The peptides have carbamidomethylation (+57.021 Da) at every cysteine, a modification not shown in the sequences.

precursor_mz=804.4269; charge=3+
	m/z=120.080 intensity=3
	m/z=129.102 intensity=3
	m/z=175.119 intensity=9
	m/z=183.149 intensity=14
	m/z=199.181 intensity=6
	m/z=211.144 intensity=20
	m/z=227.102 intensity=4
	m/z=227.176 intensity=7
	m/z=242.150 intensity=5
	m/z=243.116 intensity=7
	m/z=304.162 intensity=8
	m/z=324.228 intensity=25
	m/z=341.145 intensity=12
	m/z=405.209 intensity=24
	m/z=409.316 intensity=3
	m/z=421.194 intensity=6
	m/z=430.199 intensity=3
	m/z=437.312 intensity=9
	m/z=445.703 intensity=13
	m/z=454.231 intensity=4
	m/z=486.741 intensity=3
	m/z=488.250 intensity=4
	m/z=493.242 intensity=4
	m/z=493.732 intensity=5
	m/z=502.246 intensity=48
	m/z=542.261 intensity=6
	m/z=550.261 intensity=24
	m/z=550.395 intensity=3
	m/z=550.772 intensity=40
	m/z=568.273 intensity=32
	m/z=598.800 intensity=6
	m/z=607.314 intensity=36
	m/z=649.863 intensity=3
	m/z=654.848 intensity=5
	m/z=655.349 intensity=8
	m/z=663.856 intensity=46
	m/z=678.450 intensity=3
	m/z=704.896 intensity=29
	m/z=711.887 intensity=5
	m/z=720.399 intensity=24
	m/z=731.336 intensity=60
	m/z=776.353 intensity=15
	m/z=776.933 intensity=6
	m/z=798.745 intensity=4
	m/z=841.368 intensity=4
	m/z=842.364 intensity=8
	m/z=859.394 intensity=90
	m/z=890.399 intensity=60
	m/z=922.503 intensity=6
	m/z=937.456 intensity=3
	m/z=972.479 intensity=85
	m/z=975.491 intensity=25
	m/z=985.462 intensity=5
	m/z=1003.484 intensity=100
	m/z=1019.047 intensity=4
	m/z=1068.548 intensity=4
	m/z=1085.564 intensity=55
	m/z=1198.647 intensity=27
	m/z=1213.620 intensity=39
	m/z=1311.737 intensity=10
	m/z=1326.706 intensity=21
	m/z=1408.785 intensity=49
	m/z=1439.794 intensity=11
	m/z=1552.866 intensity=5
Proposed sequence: REYTPENLPLLLLQYYTER 99%
Formula: C111H171N27O33
Calculated mass: 2410.2533 Da
Order taken from the database: R1-T4, P5-E6
Ions assigned: y1 175.119 | y2 304.162 | y3 405.209 | y4 568.273 | y5 731.336 | y6 859.394 | y6++ 430.199 | y7 972.479 | y7++ 486.741 | y8 1085.564 | y9 1198.647 | y10 1311.737 | y11 1408.785 | y11++ 704.896 | b4 550.261 | b6 776.353 | b7 890.399 | b7++ 445.703 | b8 1003.484 | b8++ 502.246 | b9++ 550.772 | b10 1213.620 | b10++ 607.314 | b11 1326.706 | b11++ 663.856 | b12 1439.794 | b12++ 720.399 | b13 1552.866 | b13++ 776.933 | b15++ 922.503 | y6-NH3 842.364 | y6-H2O++ 421.194 | b8-H2O++ 493.242 | b8-NH3++ 493.732 | b9-NH3++ 542.261 | b10-NH3++ 598.800 | b11-H2O++ 654.848 | b11-NH3++ 655.349 | b12-NH3++ 711.887 | a8 975.491 | precursor-NH3+++ 798.745 | internal LP-CO 183.149 | internal LL-CO 199.181 | internal LP 211.144 | internal PE 227.102 | internal LL 227.176 | internal LQ 242.150 | internal LPL 324.228 | internal PEN 341.145 | internal LPLL 437.312 | internal PENL 454.231 | internal PLLLL 550.395 | internal PLLLLQ 678.450

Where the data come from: Precursors were fragmented using HCD. The sample consists of synthetic peptides.